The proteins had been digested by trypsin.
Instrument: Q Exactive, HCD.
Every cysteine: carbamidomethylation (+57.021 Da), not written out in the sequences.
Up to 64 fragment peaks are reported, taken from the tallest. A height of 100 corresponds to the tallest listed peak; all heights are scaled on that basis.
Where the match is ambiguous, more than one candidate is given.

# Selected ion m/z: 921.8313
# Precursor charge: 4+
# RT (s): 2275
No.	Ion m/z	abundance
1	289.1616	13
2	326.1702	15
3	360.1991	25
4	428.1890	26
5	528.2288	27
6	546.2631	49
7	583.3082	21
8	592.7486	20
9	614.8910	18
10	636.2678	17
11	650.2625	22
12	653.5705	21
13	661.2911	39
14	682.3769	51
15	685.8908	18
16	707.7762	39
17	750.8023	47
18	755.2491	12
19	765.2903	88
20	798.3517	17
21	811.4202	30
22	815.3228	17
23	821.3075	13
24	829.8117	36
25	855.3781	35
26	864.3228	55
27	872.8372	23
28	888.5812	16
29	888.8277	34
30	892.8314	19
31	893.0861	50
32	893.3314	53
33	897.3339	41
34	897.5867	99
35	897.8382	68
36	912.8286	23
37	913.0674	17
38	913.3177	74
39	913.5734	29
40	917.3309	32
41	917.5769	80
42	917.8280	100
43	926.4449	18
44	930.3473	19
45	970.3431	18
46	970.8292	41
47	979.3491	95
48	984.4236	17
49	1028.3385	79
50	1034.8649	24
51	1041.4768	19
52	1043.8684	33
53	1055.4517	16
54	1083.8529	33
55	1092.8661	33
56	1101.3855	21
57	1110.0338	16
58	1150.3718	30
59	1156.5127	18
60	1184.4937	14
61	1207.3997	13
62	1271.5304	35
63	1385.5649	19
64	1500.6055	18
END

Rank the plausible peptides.
* LDKPEVEDDDDNDEDDS(ph)EDDDEAEGHDGEAGGR, probability 0.99

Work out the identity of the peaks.
289.1616 y3
326.1702 internal-PEV
360.1991 y4
428.1890 y9^2
528.2288 y11^2
546.2631 y6
583.3082 b5
592.7486 y12^2
636.2678 b11^2
650.2625 y13^2
661.2911 y7
682.3769 b6
685.8908 y19^3
707.7762 y14^2
750.8023 b13^2
765.2903 y15^2
798.3517 y8
811.4202 b7
815.3228 b14^2
829.8117 y16^2
855.3781 y9
864.3228 b15-NH3^2
872.8372 b15^2
897.3339 precursor-H3PO4^4
897.5867 precursor-H3PO4^4 isotope
897.8382 precursor-H3PO4^4 2nd isotope
913.3177 y17^2
917.3309 precursor-H2O^4
917.5769 precursor-NH3^4
917.8280 precursor-NH3^4 isotope
926.4449 b8
930.3473 b16^2
970.8292 y18^2
979.3491 y19-H3PO4^2
1028.3385 y19^2
1041.4768 b9
1043.8684 y20-H3PO4^2
1055.4517 y11
1083.8529 y20-H2O^2
1092.8661 y20^2
1101.3855 y21-H3PO4^2
1110.0338 y30^3
1150.3718 y21^2
1184.4937 y12
1207.3997 y22^2
1271.5304 b11
1385.5649 b12
1500.6055 b13

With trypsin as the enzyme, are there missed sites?
Zero.

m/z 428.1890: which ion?
m/z: 428.1890 | Ion: y9^2 | Description: the last 9 residues (GHDGEAGGR), charge 2+